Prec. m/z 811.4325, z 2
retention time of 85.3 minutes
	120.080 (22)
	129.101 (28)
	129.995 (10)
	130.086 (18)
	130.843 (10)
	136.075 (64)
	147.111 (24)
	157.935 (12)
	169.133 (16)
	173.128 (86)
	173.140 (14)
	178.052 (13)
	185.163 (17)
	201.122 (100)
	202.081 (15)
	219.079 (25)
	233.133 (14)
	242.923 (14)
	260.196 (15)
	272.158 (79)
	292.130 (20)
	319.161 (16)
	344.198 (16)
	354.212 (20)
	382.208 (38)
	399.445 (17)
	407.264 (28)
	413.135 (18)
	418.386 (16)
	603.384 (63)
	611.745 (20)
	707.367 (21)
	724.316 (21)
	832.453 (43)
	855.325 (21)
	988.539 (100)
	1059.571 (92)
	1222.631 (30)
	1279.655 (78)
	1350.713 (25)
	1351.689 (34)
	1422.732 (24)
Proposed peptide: SLAAGYAGVDNPVFIK (confidence 0.99)
Mods: none
Chemical formula: C75H116N18O22
Order taken from the database: S1-L2, G8-V9, D10-N11, P12-V13
Peak assignments:
imm F 120.08
y1-H2O 129.10
y1-NH3 130.09
imm Y 136.08
y1 147.11
a2 173.13
b2 201.12
y2 260.20
b3 272.16
int AGY 292.13
b5-H2O 382.21
y3 407.26
y5 603.38
y7 832.45
y9 988.54
y10 1059.57
y11 1222.63
y12 1279.66
y13 1350.71

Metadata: Experimental condition: organism: bacterioplankton community (unclassified bacteria); material: seawater, 0.2-3 µm filter fraction (free-living bacteria); setting: coastal North Sea, 1 m depth, spring phytoplankton bloom; time: sampling day 7; time of day: 9 pm (late); fraction: gel slice 19. Digestion of the proteins employed trypsin. MS instrument: Q Exactive | fragmentation: HCD.